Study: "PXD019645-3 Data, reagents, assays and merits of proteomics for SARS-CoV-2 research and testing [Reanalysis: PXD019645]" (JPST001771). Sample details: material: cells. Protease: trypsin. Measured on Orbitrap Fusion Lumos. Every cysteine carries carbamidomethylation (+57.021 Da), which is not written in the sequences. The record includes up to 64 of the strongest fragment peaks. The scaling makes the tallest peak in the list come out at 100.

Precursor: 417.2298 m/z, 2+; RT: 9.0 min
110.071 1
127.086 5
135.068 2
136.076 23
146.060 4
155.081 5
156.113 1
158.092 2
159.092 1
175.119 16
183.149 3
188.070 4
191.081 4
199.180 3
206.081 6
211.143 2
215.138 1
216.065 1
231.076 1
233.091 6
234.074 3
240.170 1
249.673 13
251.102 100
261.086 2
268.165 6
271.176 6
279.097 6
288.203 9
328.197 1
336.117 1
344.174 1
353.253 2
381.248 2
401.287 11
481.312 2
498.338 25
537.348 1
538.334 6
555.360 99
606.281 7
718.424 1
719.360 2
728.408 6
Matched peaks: y1+ +R 175.119; y2+ +L 288.203; y3+ +I 401.287; y4+ +P 498.338; y4++ 249.673; y5+ +G 555.360; y6+ +Y 718.424; b2+ +DY 279.097; b3+ +G 336.117; y1-NH3+ 158.092; y2-NH3+ 271.176; y4-NH3+ 481.312; y5-NH3+ 538.334; b2-H2O+ 261.086; a2+ 251.102; int. GP-CO 127.086; int. GP 155.081; int. PI-CO 183.149; int. PI 211.143; int. GPI 268.165; int. GPIL 381.248; imm. Y 136.076
Call: DYGPILR
Est. probability: 99%
PTMs: none; Formula: C38H60N10O11; Calculated monoisotopic mass: 832.4443 Da; Observed mass: 832.445 Da